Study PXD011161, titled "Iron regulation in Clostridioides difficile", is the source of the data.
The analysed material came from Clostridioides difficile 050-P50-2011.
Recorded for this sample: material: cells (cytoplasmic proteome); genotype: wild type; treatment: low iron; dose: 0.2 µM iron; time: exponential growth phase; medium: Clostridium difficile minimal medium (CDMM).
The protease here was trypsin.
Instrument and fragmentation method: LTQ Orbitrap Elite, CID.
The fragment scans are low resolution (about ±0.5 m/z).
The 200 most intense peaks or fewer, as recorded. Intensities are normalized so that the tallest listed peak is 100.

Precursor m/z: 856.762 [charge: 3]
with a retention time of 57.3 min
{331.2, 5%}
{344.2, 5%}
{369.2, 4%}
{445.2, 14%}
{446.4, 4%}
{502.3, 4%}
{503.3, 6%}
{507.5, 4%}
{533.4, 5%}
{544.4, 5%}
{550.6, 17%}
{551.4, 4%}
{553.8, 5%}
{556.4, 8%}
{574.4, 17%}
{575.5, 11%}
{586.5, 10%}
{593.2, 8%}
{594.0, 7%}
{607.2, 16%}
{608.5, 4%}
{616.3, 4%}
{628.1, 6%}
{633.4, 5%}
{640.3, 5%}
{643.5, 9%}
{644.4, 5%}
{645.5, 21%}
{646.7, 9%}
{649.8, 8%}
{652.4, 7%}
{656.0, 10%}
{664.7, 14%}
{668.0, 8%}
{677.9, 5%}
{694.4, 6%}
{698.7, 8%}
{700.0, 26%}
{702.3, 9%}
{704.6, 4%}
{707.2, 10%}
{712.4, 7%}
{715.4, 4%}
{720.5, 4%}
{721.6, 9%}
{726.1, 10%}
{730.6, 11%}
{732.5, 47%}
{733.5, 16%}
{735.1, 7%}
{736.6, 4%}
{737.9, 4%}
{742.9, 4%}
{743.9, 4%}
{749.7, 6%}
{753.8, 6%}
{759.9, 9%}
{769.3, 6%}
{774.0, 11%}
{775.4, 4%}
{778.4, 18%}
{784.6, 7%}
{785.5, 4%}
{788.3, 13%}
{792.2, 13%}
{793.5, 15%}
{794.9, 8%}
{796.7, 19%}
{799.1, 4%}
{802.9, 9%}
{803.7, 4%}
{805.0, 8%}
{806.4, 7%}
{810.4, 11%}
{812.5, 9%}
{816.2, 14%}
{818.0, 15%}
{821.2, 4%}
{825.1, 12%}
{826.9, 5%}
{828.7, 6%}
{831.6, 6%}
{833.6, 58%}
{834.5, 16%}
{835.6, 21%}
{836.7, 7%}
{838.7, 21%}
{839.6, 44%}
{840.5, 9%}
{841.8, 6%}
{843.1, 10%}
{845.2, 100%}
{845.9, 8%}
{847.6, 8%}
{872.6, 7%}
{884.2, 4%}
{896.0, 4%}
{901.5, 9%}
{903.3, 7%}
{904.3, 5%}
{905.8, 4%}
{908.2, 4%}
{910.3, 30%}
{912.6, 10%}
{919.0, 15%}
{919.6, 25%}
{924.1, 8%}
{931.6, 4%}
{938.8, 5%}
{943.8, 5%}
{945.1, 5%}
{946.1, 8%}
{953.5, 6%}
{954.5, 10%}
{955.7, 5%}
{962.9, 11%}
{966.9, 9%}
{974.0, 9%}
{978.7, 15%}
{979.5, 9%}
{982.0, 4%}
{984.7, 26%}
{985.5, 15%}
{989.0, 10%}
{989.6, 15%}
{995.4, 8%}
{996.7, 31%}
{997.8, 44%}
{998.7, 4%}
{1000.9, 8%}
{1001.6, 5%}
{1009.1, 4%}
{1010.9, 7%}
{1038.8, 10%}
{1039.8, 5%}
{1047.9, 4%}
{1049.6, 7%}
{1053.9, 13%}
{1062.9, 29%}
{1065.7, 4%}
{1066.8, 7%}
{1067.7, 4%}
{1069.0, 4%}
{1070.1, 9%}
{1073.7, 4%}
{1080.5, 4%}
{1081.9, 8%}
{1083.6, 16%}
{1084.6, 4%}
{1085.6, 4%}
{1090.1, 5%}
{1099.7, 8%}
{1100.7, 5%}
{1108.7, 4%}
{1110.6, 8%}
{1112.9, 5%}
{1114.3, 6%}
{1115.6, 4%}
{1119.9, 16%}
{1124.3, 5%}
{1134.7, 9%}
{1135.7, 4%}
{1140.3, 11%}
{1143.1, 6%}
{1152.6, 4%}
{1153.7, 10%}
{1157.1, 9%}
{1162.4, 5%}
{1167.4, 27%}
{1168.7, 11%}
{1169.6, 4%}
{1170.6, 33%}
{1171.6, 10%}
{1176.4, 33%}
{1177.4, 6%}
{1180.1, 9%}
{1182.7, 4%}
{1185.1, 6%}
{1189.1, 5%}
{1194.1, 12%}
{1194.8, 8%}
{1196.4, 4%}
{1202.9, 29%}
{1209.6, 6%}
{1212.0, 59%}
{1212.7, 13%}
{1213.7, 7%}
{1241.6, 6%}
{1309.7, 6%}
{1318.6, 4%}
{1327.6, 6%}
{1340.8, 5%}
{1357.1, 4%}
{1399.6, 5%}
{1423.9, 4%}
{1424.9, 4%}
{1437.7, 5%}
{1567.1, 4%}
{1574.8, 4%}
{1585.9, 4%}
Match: VINAKEESIDIDASSYTSAENLAK, probability 0.99
Modifications: none; Theoretical neutral mass: 2567.2603 Da; Matched intensity: 35%; Cleavages seen: 15 of 23; From protein: Precursor of the S-layer proteins (slpA, Q183M8); Location: 271-294; Taxon: Clostridioides difficile
Interpreted peaks:
b10^2+ 550.6
y5-18 556.4
y5 574.4
b11^2+ 607.2
y6 645.5
y6 isotope 646.7
b12^2+ 664.7
b13^2+ 700.0
y7 732.5
y7 isotope 733.5
y8 833.6
y8 isotope 834.5
b17^2+ 919.0
b18^2+ 962.9
b9 984.7
b9 isotope 985.5
y9 996.7
b19^2+ 997.8
b20^2+ 1062.9
y10-18 1065.7
y10 1083.6
y10 isotope 1084.6
b10 1099.7
b10 isotope 1100.7
b21^2+ 1119.9
b22-18^2+ 1167.4
y11 1170.6
y11 isotope 1171.6
b22^2+ 1176.4
b11-18 1194.8
b23-18^2+ 1202.9
b23^2+ 1212.0
b11 1212.7
b11 isotope 1213.7